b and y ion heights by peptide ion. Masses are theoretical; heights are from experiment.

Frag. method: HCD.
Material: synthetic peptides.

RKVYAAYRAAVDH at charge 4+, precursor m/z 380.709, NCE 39
```
> 143.105 234 <b2(2+)>
> 156.077 10000 <y1>
> 192.640 497 <b3(2+)>
> 271.104 2639 <y2>
> 274.171 59 <b4(2+)>
> 285.203 3608 <b2>
> 334.677 53 <y6(2+)>
> 336.863 128 <b8(3+)>
> 360.542 64 <b9(3+)>
> 370.172 379 <y3>
> 384.272 1262 <b3>
> 416.209 410 <y7(2+)>
> 441.209 289 <y4>
> 451.728 536 <y8(2+)>
> 487.246 623 <y9(2+)>
> 504.791 441 <b8(2+)>
> 512.246 415 <y5>
> 540.309 174 <b9(2+)>
> 547.335 233 <b4>
> 575.828 190 <b10(2+)>
> 618.372 99 <b5>
> 668.347 147 <y6>
> 689.409 124 <b6>
> 831.411 116 <y7>
> 852.473 67 <b7>
> 902.448 151 <y8>
> 973.485 105 <y9>
```

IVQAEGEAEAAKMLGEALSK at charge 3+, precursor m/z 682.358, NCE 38
```
> 147.113 3628 <y1>
> 213.160 5767 <b2>
> 234.145 10000 <y2>
> 341.218 2759 <b3>
> 347.229 2649 <y3>
> 412.255 339 <b4>
> 418.266 3977 <y4>
> 488.778 586 <y9(2+)>
> 547.309 742 <y5>
> 559.816 798 <y11(2+)>
> 604.330 6416 <y6>
> 624.337 318 <y12(2+)>
> 659.855 1932 <y13(2+)>
> 717.414 4280 <y7>
> 724.377 561 <y14(2+)>
> 752.887 2035 <y15(2+)>
> 817.409 1009 <y16(2+)>
> 848.455 6104 <y8>
> 852.927 1105 <y17(2+)>
> 976.550 3459 <y9>
> 1047.587 3284 <y10>
> 1118.624 3303 <y11>
> 1247.666 1298 <y12>
> 1318.703 1301 <y13>
> 1504.768 239 <y15>
```

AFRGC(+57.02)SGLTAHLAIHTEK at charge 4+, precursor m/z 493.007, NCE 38
```
> 147.113 10000 <y1>
> 219.113 1099 <b2>
> 276.155 780 <y2>
> 375.214 859 <b3>
> 377.203 2041 <y3>
> 432.235 1036 <b4>
> 474.767 2991 <y8(2+)>
> 510.285 478 <y9(2+)>
> 514.262 2886 <y4>
> 560.809 883 <y10(2+)>
> 579.777 967 <b11(2+)>
> 584.305 675 <y16(3+)>
> 592.266 1464 <b5>
> 617.351 955 <y11(2+)>
> 633.328 513 <y17(3+)>
> 636.319 1307 <b12(2+)>
> 645.862 508 <y12(2+)>
> 689.378 714 <y13(2+)>
> 698.383 3232 <y6>
> 736.320 4314 <b7>
> 811.467 3137 <y7>
> 849.404 751 <b8>
> 948.526 905 <y8>
```

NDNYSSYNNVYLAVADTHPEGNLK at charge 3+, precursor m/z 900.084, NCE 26
```
> 147.113 299 <y1>
> 230.077 5918 <b2>
> 344.120 4343 <b3>
> 431.261 310 <y4>
> 448.235 311 <y8(2+)>
> 505.749 169 <y9(2+)>
> 507.183 3076 <b4>
> 541.267 835 <y10(2+)>
> 590.801 944 <y11(2+)>
> 594.215 947 <b5>
> 626.320 1267 <y12(2+)>
> 657.357 3716 <y6>
> 682.862 932 <y13(2+)>
> 764.394 2296 <y14(2+)>
> 794.416 722 <y7>
> 813.928 907 <y15(2+)>
> 870.949 1687 <y16(2+)>
> 895.463 2097 <y8>
> 927.971 3425 <y17(2+)>
> 1009.503 3420 <y18(2+)>
> 1010.490 2334 <y9>
> 1053.019 4856 <y19(2+)>
> 1081.527 3955 <y10>
> 1096.535 10000 <y20(2+)>
> 1171.465 298 <b10>
> 1178.066 2910 <y21(2+)>
> 1180.596 2539 <y11>
> 1235.088 1173 <y22(2+)>
> 1251.633 3596 <y12>
> 1364.717 2076 <y13>
> 1527.780 2729 <y14>
```

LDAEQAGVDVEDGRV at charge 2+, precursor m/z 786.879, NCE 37
```
> 118.086 252 <y1>
> 229.118 5532 <b2>
> 300.155 2527 <b3>
> 331.209 10000 <y3>
> 429.198 1405 <b4>
> 446.236 3501 <y4>
> 575.278 1953 <y5>
> 674.347 3569 <y6>
> 789.374 2844 <y7>
> 888.442 966 <y8>
> 945.464 4182 <y9>
> 1016.501 3596 <y10>
> 1127.521 928 <b11>
> 1144.559 802 <y11>
```

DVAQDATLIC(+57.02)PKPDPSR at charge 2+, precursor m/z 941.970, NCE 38
```
> 175.119 1236 <y1>
> 215.103 2144 <b2>
> 286.140 679 <b3>
> 359.204 10000 <y3>
> 414.198 421 <b4>
> 529.225 212 <b5>
> 571.283 995 <y5>
> 701.310 216 <b7>
> 796.431 2245 <y7>
> 956.462 2344 <y8>
> 1069.546 1333 <y9>
> 1182.630 881 <y10>
> 1283.678 800 <y11>
> 1354.715 665 <y12>
> 1469.742 787 <y13>
```